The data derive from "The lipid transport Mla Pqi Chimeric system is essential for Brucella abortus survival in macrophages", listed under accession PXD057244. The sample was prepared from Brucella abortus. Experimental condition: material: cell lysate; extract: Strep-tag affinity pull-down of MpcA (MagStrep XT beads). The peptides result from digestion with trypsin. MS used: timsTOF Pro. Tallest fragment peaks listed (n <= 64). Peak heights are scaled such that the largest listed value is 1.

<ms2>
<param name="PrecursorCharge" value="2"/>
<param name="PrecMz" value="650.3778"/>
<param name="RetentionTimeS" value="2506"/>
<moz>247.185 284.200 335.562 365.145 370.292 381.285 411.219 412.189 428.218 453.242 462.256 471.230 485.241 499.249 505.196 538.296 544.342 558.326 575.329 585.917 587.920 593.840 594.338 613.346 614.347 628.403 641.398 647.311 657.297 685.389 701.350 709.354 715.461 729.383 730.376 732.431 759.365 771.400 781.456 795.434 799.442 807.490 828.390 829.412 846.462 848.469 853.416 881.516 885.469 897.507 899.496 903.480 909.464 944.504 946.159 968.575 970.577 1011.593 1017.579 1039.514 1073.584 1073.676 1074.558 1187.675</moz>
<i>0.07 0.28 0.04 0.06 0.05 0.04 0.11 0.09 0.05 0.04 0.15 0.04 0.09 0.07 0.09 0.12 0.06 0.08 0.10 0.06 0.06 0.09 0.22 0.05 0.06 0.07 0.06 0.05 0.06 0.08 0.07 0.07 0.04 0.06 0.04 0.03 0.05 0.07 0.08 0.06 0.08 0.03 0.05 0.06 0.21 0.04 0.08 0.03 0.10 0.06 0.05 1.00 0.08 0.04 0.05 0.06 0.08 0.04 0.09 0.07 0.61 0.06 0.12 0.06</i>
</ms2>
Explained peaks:
462.256  y4
846.462  y8
903.480  y9 +G
1073.584  y11 +GI
593.840  y12++ +L
284.200  b3 +ILG
885.469  y9-H2O
Putative IDs:
  ILGIGDGVLTDVK, 99%
Modifications: none
Monoisotopic mass: 1298.7446 Da
Bonds covered: 6 of 12
Protein: Hydrolase, haloacid dehalogenase-like family (BruAb2_0194, Q579P6)
Stretches of unproven order: D6-L9, T10-K13